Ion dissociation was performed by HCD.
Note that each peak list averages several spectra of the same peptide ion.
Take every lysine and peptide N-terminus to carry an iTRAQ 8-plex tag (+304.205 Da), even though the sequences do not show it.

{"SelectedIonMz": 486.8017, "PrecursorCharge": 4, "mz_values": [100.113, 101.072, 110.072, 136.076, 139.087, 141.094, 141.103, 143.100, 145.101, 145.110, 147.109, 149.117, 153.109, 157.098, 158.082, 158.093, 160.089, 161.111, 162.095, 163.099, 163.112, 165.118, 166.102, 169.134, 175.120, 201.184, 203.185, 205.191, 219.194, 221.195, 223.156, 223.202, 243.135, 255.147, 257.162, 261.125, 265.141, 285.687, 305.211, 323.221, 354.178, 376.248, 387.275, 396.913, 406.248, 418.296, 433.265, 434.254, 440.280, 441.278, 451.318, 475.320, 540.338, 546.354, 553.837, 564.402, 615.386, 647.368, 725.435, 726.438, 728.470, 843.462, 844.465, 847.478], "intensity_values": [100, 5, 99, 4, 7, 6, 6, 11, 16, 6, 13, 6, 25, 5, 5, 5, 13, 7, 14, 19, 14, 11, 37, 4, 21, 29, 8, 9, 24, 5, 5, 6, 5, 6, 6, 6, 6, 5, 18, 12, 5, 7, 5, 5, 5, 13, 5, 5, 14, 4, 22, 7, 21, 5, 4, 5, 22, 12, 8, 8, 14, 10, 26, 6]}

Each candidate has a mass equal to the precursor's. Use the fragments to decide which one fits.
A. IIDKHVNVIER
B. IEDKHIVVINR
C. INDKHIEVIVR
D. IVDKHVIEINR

C: INDKHIEVIVR. Per candidate, the matched b and y ions number 2 for A, 2 for B, 9 for C and 2 for D.

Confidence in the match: confident
Ions assigned: 110.072 immonium H; 615.386 y_5; 175.120 y_1; 540.338 b_4 2+; 305.211 cleaved tag; 728.470 y_6; 418.296 b_1; 647.368 b_3; 257.162 y_2-NH3; 406.248 b_5 3+; 158.093 y_1-NH3; 387.275 y_3; 433.265 y_7 2+; 441.278 internal EVIV